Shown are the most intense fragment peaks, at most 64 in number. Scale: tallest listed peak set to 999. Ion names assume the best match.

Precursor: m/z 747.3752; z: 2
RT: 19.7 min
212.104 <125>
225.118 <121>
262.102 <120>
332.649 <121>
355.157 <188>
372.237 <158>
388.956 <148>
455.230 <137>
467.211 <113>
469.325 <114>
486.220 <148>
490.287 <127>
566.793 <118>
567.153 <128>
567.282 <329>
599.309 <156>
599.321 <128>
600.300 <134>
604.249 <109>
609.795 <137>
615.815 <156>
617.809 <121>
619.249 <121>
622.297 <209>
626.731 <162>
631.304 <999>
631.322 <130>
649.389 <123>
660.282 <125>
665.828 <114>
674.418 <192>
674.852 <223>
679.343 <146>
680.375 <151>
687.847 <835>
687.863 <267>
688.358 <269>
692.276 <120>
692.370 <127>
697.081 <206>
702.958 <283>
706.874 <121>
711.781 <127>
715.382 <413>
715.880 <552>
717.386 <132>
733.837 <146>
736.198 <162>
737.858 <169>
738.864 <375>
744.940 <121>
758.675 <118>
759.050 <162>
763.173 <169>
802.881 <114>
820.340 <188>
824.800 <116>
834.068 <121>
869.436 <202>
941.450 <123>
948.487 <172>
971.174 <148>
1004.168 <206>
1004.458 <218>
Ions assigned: y4 at 490.287; y6 +LA at 674.418; b5 at 692.276; b6 +Q at 820.340; b7++ +L at 467.211; b8 +A at 1004.458; b10++ +KE at 631.304; b11++ +L at 687.847; b10-H2O++ at 622.297; b11-NH3++ at 679.343; prec-NH3++ at 738.864
Match: WSRM(ox)DQLAKELT
Reliability: almost certain, 98%
Modifications: oxidation on M4
Molecular formula: C64H104N18O21S
Calculated mass: 1492.7344 Da
Precursor mass error: +1.0 ppm
Bond coverage: 6 of 11
Protein match: Chromogranin-A (Chga, P26339)
Location: 358-369
Neutral mass: 1492.736 Da
Order taken from the database: W1-D5, K9-E10

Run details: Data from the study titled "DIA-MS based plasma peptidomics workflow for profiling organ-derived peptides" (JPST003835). Sample: Mus musculus. Proteolytic digestion was not part of the sample preparation. Run on timsTOF HT.